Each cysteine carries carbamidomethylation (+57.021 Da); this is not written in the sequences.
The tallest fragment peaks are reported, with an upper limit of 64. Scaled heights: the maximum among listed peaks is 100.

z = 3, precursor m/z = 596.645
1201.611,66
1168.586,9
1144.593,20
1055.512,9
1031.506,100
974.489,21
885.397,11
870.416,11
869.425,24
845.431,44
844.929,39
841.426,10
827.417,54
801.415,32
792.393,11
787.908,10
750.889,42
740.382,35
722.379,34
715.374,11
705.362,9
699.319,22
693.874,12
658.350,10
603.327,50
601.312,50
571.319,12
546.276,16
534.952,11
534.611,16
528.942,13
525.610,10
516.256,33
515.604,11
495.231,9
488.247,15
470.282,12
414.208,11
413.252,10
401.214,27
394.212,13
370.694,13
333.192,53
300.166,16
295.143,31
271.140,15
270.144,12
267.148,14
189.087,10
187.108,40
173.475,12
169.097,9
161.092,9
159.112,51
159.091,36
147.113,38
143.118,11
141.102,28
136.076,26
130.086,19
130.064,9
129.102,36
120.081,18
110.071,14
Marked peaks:
mz,ion
147.113,y1
333.192,y2
603.327,y5
740.382,y6
370.694,y6++
827.417,y7
414.208,y7++
974.489,y8
1031.506,y9
516.256,y9++
1144.593,y10
1201.611,y11
601.312,y11++
722.379,y12++
750.889,y13++
801.415,y14++
534.611,y14+++
844.929,y15++
187.108,b2
129.102,y1-H2O
130.086,y1-NH3
169.097,b2-H2O
270.144,b3-H2O
1168.586,b11-NH3
159.112,a2
161.092,int. ST-CO
189.087,int. ST
271.140,int. GNV
300.166,int. GK(gg)
401.214,int. TGK(gg)
413.252,int. K(gg)GI
488.247,int. STGK(gg)
110.071,imm. H
120.081,imm. F
159.091,imm. W
845.431,y15++ iso1
Candidates:
  VSTGK(gg)GIGFSHGNVWK	0.99
PTMs: a diglycine remnant of ubiquitin on K5
Share of listed intensity explained: 74%
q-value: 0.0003
Neutral mass: 1786.913 Da

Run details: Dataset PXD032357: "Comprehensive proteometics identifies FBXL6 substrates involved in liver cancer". The biological material was derived from Mus musculus. Sample details: material: liver tissue; health: normal tissue. Digestion protease: trypsin. Measured on Orbitrap Fusion (HCD).